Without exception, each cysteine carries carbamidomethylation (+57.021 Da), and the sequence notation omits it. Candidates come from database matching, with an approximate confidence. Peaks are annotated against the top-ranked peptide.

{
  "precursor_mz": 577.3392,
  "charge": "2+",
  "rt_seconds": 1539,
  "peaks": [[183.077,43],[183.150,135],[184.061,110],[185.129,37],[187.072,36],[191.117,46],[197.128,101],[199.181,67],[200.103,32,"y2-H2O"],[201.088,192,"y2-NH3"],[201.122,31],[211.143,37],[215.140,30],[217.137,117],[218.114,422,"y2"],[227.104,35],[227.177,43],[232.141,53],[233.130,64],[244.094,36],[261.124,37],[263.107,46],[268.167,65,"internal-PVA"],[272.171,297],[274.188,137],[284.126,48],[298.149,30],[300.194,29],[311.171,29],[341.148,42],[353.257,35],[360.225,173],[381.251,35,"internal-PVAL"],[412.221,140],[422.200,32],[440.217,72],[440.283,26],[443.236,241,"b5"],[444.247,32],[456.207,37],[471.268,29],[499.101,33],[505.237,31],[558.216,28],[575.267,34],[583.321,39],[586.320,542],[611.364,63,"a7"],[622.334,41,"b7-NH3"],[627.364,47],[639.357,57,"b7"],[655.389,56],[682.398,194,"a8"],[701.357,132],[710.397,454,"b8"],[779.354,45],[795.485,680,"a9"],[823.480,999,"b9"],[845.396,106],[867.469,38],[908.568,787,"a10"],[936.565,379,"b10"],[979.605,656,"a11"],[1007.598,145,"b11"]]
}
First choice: GATGRPVALLAQ
Reliability: almost certain, 99%
Modifications: none | Molecular formula: C50H88N16O15 | Calculated mass: 1152.6615 Da | Precursor mass error: +2.0 ppm | Matched intensity: 61% | Backbone bonds with an ion: 6 of 11 | Cleavage: one end was not made by the enzyme

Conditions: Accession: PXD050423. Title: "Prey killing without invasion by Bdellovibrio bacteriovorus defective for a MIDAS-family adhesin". Conditions of this sample: organism: Escherichia coli prey with Bdellovibrio bacteriovorus predator; strain: B. bacteriovorus HD100 Δbd0875 on E. coli S17-1; material: empty bdelloplasts enriched by Percoll gradient; genotype: predator deletion of bd0875 (MIDAS adhesin). The proteins had been digested by trypsin. The peptide ions were fragmented by HCD; the mass spectrometer was Q Exactive.